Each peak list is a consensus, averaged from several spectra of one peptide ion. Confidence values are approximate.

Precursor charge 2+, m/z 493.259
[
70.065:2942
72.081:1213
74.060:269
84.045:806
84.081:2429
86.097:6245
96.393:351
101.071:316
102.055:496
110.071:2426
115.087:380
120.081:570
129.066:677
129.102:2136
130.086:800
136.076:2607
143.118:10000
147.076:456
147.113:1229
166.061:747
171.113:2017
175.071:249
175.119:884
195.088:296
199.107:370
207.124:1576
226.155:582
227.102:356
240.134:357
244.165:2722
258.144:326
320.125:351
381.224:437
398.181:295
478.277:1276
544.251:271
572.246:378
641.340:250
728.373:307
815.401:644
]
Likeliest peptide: GLSSYPHPK (99%)
Modified residues: none
Formula: C45H68N12O13
Monoisotopic mass: 984.5029 Da
Source protein: Pyruvate dehydrogenase E1 component (aceE, P0AFG8)
Taxon: Escherichia coli
Assignments: imm(P) (70.065), imm(K-NH3) (84.081), imm(L/I) (86.097), imm(H) (110.071), y1-H2O (129.102), y1-NH3 (130.086), imm(Y) (136.076), a2 (143.118), internal SS-CO (147.076), y1 (147.113), b2 (171.113), internal SS (175.071), y2-H2O (226.155), b3-H2O (240.134), y2 (244.165), b3 (258.144), y3 (381.224), internal YPH (398.181), y4 (478.277), y5 (641.340), y6 (728.373), y7 (815.401)

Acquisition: The biological source of the sample is Escherichia coli. Fragmentation mode: HCD.